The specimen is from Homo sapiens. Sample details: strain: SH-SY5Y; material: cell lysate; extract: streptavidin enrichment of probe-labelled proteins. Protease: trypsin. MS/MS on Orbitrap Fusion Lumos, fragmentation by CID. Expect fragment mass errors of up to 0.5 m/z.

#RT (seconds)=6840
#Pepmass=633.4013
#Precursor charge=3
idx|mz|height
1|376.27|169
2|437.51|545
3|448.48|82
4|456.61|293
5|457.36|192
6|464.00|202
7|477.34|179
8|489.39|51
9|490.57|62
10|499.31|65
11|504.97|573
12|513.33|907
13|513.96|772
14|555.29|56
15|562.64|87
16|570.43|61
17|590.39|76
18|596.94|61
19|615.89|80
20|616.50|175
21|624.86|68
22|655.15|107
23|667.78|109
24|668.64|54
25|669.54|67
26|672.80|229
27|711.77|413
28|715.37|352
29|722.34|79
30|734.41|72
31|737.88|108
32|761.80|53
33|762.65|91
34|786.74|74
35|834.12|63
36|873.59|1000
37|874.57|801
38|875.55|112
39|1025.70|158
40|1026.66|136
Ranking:
1. VNLEVIK(+229.16)PWITK(+229.16): 0.99
Modifications: a TMT 6/10/11-plex tag on K7 and a TMT 6/10/11-plex tag on K12
Theoretical neutral mass: 1897.1807 Da
Share of listed intensity explained: 46%
Backbone bonds with an ion: 7 of 11
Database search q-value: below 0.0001
From protein: Serine/arginine repetitive matrix protein 1 (SRRM1, Q8IYB3)
Species: Homo sapiens
Observed mass: 1897.182 Da
Fragment annotation: y5 873.59, b7^2+ 513.33, y5^2+ 437.51, b10^2+ 711.77, y7^2+ 672.80, y2 477.34, y1 376.27, b7 1025.70, b9^2+ 655.15, y6^2+ 615.89, y3 590.39, y9^2+ 786.74, y10-H2O^2+ 834.12, b5 555.29